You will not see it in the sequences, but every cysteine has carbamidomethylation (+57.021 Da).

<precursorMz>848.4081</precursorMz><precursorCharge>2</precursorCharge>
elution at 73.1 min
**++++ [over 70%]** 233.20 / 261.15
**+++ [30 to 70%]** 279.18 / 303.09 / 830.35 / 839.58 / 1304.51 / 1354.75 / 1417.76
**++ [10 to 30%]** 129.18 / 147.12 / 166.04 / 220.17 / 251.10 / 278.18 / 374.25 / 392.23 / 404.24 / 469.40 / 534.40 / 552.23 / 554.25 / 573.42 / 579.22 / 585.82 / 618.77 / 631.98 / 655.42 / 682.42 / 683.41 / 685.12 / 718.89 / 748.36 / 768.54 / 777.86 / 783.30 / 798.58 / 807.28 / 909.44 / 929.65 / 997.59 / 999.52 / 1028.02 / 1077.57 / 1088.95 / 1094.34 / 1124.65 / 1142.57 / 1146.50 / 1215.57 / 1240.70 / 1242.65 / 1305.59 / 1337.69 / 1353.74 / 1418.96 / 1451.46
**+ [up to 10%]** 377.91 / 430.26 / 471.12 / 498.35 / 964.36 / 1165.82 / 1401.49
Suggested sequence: [+42.0106]-VHLSAM[+15.9949]TENTYLMK [leaning]
Observed mass: 1694.802 Da
Assignments: 261.15 [b2-H2O] | 839.58 [p-H2O^2] | 279.18 [b2] | 1304.51 [y11] | 1417.76 [y12] | 1418.96 [y12 13C] | 392.23 [b3] | 655.42 [y5] | 999.52 [y8] | 554.25 [y4] | 147.12 [y1] | 129.18 [y1-H2O] | 278.18 [y2] | 909.44 [b8-H2O] | 777.86 [y13^2] | 251.10 [a2] | 1146.50 [y9] | 1142.57 [b10] | 374.25 [b3-H2O or y3-NH3]

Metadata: The biological material was derived from Danio rerio. Sample conditions: material: extracellular vesicles. Digestion enzyme: trypsin. For these measurements the instrument was LTQ Orbitrap and fragmentation was done by HCD. Fragment masses are of low resolution, good to about 0.5 m/z.